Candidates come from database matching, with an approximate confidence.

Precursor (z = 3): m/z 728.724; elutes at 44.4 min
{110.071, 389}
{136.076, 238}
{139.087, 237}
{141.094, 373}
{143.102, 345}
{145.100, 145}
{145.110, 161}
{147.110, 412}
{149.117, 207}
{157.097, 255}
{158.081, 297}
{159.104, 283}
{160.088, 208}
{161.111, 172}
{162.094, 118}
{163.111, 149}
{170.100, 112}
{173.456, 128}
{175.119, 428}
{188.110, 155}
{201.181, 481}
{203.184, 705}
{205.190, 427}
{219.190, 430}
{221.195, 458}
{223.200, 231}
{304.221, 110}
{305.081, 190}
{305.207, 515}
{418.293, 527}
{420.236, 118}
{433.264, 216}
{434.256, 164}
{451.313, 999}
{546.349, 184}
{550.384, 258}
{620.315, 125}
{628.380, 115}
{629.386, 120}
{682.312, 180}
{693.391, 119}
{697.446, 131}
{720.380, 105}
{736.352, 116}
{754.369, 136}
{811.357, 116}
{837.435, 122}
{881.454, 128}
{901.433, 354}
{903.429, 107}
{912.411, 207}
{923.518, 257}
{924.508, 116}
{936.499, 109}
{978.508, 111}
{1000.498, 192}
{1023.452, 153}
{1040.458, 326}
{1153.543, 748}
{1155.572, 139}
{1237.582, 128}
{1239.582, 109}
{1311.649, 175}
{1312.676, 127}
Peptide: (itraq8)-QM(ox)SSFVQNGSTFVK(itraq8)
Conf.: 0.99
Mods: an iTRAQ 8-plex tag on the N-terminus, oxidation on M2 and an iTRAQ 8-plex tag on K14
Formula: C82[13C]14H154N24[15N]2O29S
Theoretical neutral mass: 2183.1506 Da
Matched intensity: 21%
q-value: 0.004
Neutral mass: 2183.150 Da
Stretches of unproven order: M2-S4, Q7-T11
What each peak is: y(1) = 451.313 | y(2) = 550.384 | y(3) = 697.446 | b(1) = 433.264 | b(4) = 754.369 | b(5) = 901.433 | b(6) = 1000.498 | y(5)-H2O 2+ = 434.256 | b(4)-H2O = 736.352 | b(5)-CH4SO = 837.435 | b(6)-CH4SO = 936.499 | cleaved tag = 305.207

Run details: Sample species: Sus scrofa domesticus. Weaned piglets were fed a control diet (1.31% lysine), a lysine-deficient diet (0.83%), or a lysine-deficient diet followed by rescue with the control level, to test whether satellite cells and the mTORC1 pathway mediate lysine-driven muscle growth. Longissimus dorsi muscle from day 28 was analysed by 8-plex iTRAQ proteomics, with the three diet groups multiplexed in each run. Experimental condition: run type: fraction series; strain: Duroc x Landrace x Large White crossbred; material: longissimus dorsi skeletal muscle; multiplexed diets: control (1.31% lysine), lysine deficiency (0.83% lysine), lysine rescue, pooled reference; fraction: 8. enzyme=trypsin. Measured on Orbitrap Fusion (HCD).